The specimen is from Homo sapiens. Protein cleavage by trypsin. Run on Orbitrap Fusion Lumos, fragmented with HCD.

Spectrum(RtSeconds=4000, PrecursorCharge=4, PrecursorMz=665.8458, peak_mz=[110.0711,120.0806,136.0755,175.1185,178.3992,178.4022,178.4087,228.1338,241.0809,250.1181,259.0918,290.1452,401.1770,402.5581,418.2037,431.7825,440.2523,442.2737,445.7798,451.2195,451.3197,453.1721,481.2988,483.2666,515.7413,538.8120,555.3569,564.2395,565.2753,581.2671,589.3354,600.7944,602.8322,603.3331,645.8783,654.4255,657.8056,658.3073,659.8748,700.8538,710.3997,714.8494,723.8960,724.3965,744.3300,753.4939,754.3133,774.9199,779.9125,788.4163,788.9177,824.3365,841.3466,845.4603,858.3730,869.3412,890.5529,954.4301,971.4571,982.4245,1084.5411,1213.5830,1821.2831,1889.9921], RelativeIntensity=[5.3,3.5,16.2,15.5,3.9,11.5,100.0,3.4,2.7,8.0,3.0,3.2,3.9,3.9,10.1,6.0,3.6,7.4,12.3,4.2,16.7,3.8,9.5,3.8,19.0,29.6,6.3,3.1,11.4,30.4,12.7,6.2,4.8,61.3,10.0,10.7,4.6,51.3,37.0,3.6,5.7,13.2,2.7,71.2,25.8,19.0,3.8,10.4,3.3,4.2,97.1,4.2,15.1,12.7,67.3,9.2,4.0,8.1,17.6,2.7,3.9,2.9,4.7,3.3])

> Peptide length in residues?
Length: 19 residues.

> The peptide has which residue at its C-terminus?
That is arginine (R).

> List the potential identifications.
[TMTpro]-HIVVHADELEELINYYQDR - 99%

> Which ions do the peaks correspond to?
788.9177 -> b11++; 724.3965 -> b10++; 858.3730 -> y6+; 603.3331 -> b8++; 659.8748 -> b9++; 581.2671 -> y4+; 538.8120 -> b7++; 744.3300 -> y5+; 753.4939 -> b4+; 971.4571 -> y7+; 136.0755 -> Y immonium; 175.1185 -> y1+; 841.3466 -> y6-NH3+; 845.4603 -> b12++; 445.7798 -> b5++; 654.4255 -> b3+; 418.2037 -> y3+; 481.2988 -> b6++; 442.2737 -> b1+; 555.3569 -> b2+; 110.0711 -> H immonium; 890.5529 -> b5+; 1084.5411 -> y8+; 401.1770 -> y3-NH3+; 402.5581 -> b8+++; 483.2666 -> b10+++; 453.1721 -> internal HADE; 440.2523 -> b9+++; 228.1338 -> internal IN; 779.9125 -> b11-H2O++; 290.1452 -> y2+; 564.2395 -> y4-NH3+; 259.0918 -> internal EE; 1213.5830 -> y9+; 241.0809 -> internal EE-H2O